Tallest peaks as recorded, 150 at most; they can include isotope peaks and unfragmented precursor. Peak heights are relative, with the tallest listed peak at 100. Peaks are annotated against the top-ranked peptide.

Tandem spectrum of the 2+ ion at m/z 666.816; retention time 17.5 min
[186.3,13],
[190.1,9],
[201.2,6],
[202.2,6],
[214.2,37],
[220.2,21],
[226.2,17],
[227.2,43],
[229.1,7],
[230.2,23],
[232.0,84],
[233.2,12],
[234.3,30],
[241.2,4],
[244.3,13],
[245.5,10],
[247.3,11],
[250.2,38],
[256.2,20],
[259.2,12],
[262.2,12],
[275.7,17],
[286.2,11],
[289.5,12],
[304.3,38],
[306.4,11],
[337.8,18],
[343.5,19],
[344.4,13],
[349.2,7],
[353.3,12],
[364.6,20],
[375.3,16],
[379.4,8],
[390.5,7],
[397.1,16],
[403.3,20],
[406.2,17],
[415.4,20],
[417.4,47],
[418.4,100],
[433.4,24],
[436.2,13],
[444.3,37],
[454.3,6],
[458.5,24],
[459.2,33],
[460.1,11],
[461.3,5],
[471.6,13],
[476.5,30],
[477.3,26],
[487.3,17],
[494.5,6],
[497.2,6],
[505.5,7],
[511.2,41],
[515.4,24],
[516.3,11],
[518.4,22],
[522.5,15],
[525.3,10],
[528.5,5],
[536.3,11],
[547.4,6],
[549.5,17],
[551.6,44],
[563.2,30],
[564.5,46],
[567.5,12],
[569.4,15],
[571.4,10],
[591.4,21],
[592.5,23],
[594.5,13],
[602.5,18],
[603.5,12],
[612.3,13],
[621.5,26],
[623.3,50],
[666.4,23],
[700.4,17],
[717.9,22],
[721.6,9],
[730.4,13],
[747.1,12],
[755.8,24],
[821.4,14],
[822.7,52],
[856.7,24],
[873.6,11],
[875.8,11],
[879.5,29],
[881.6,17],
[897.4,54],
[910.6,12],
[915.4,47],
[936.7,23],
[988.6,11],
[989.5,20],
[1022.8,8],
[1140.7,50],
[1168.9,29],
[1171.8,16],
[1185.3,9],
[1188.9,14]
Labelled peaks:
250.2,y3
397.1,y4
454.3,y5
511.2,y6
612.3,y7
915.4,y10
418.4,b1
505.5,b2
592.5,b3
822.7,b5
879.5,b6
1140.7,b9
379.4,y4-H2O
436.2,y5-H2O
390.5,a1
564.5,a3
Candidate sequences: {"[+304.2054]-LSSETGGM[+15.9949]GSS": "very high, 99%"}
Modifications: an iTRAQ 8-plex tag on the N-terminus and oxidation on M8 | Elemental formula: C45[13C]7H89N14[15N]O23S | Calculated mass: 1331.6182 Da | Share of listed intensity explained: 23% | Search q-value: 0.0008 | Neutral mass: 1331.617 Da

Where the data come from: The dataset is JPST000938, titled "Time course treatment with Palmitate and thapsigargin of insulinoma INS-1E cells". Species sampled: Rattus rattus. Sample details: material: INS-1E insulinoma cells; strain: INS-1E. The digesting enzyme was trypsin. Instrument: LTQ Orbitrap Velos; fragmentation: CID. Fragment tolerance: 0.5 m/z.